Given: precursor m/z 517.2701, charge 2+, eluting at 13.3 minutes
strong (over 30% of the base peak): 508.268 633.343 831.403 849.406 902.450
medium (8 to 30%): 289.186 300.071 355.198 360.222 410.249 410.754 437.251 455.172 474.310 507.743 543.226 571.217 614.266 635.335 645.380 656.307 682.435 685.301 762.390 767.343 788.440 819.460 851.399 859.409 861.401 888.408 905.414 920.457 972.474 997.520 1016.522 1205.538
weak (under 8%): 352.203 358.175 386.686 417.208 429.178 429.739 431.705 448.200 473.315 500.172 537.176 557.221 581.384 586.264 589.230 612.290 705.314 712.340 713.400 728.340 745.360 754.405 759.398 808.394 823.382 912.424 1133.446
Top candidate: LASEC(cam)LAAAK [almost certain, 99%]
Modified residues: carbamidomethylation on C5
Elemental formula: C43H76N12O15S
Calculated mass: 1032.5274 Da
Protein: Small ribosomal subunit protein uS7 (rpsG, A5FMY4)
Residues: 122-131
Species: Flavobacterium johnsoniae
Order not fixed by the main ion series: A8-K10
Ion assignments:
- 289.186: y3
- 360.222: y4
- 473.315: y5
- 633.343: y6
- 762.390: y7
- 849.406: y8
- 920.457: y9
- 745.360: b7
- 831.403: y8-18
- 902.450: y9-18
- 543.226: b5-18
- 656.307: b6-18
- 508.268: precursor-18^2

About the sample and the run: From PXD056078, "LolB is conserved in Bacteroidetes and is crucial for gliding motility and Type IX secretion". In terms of species, the sample is from Flavobacterium johnsoniae. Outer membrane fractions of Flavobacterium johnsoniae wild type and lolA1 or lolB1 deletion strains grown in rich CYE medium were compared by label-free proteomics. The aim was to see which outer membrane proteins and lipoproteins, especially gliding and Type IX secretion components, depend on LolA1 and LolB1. Proteins were cut into peptides with trypsin. Measured on timsTOF Pro.